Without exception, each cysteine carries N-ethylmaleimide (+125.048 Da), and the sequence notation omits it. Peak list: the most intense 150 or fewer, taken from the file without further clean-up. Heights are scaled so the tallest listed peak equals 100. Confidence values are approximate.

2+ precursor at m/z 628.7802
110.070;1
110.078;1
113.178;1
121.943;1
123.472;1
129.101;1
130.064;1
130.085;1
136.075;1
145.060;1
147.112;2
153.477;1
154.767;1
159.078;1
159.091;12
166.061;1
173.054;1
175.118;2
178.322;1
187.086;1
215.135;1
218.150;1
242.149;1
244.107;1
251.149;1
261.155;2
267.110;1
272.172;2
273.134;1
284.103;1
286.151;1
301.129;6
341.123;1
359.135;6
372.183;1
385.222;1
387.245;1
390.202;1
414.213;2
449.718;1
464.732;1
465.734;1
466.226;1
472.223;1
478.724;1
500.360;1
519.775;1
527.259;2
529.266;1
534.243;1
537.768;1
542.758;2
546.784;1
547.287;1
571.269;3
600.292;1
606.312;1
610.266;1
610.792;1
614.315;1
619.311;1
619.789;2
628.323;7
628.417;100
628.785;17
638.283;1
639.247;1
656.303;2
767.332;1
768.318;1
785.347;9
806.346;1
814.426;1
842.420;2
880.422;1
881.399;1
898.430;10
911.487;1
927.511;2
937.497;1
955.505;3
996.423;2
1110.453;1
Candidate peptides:
* N[Deamidated]GWLEEHENK	0.99
Mods: deamidation on N1
Chemical formula: C54H77N15O20
Error: -0.9 ppm
Backbone bonds with an ion: 9 of 9
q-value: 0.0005
Observed mass: 1255.546 Da
What each peak is: 110.07: immonium H | 129.10: y1-H2O | 130.09: y1-NH3 | 145.06: a2 | 147.11: y1 | 159.09: immonium W | 173.05: b2 | 244.11: GW internal | 261.16: y2 | 267.11: EH internal | 341.12: b3-H2O | 359.14: b3 | 372.18: y3-H2O | 390.20: y3 | 449.72: y7 2+ | 472.22: b4 | 527.26: y4 | 534.24: y8-NH3 2+ | 542.76: y8 2+ | 571.27: y9 2+ | 628.79: p 2+ | 638.28: y5-H2O | 656.30: y5 | 767.33: y6-H2O | 768.32: y6-NH3 | 785.35: y6 | 880.42: y7-H2O | 881.40: y7-NH3 | 898.43: y7 | 1110.45: b9

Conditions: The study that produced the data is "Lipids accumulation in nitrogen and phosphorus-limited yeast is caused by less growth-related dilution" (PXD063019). The study covers Yarrowia lipolytica and Rhodotorula toruloides. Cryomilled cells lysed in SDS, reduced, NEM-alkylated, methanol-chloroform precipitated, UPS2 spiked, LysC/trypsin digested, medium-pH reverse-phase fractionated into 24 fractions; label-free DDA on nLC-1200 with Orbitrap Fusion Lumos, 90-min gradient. Experimental condition: strain: IFO0880; material: cells; method: label-free data-dependent acquisition, Orbitrap Fusion Lumos. The proteins underwent trypsin digestion. The experiment used HCD for fragmentation.